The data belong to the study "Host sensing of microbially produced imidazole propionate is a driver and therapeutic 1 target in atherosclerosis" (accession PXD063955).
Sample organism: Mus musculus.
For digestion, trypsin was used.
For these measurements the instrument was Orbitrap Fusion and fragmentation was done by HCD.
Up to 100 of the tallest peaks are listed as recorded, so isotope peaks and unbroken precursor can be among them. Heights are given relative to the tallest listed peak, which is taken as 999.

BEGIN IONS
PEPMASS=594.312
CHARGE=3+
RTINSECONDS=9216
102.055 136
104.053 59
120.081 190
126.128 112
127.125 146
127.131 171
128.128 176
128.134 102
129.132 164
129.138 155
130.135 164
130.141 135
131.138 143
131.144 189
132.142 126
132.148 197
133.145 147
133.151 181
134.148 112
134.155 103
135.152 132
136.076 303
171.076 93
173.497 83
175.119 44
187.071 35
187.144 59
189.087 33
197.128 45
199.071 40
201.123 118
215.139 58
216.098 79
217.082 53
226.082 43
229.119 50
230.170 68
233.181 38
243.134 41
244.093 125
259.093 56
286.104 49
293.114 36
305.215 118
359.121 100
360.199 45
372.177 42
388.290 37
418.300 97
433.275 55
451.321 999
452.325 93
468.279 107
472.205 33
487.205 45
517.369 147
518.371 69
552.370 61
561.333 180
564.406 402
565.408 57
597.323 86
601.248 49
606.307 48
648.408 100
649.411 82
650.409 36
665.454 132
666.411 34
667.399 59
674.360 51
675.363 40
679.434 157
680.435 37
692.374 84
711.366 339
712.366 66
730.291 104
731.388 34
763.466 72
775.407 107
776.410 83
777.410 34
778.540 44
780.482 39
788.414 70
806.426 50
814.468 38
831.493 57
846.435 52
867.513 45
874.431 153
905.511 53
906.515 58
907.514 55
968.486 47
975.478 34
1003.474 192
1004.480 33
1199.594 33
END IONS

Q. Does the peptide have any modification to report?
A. Yes. What should be reported: a TMTpro tag on K13.

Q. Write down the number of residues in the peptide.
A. Its length is 13 residues.

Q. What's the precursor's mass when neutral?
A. Neutral mass: 1779.914 Da; formula: (m/z − 1.00728) × 3.

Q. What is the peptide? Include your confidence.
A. NEDLEEIASTDLK(+304.21)
How sure: 0.99

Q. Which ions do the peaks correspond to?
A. 451.321 y1, 564.406 y2, 132.148 tag reporter, 131.144 tag reporter, 133.151 tag reporter, 128.128 tag reporter, 127.131 tag reporter, 130.135 tag reporter, 129.132 tag reporter, 679.434 y3, 129.138 tag reporter, 133.145 tag reporter, 127.125 tag reporter, 131.138 tag reporter, 102.055 E immonium, 130.141 tag reporter, 135.152 tag reporter, 132.142 tag reporter, 244.093 b2, 305.215 whole tag, 126.128 tag reporter, 134.148 tag reporter, 730.291 b6, 134.155 tag reporter, 128.134 tag reporter, 359.121 b3, 452.325 y1 M+1, 216.098 a2, 565.408 y2 M+1, 601.248 b5, 867.513 y5, 487.205 int EDLE, 226.082 b2-H2O, 372.177 int LEE, 780.482 y4, 680.435 y3 M+1, 472.205 b4

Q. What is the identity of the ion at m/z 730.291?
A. The identity of the m/z 730.291 peak is b6: the first 6 residues (NEDLEE), charge 1+.

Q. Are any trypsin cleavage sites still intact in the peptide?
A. None were missed.

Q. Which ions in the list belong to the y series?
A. y1, y2, y3, y4 and y5.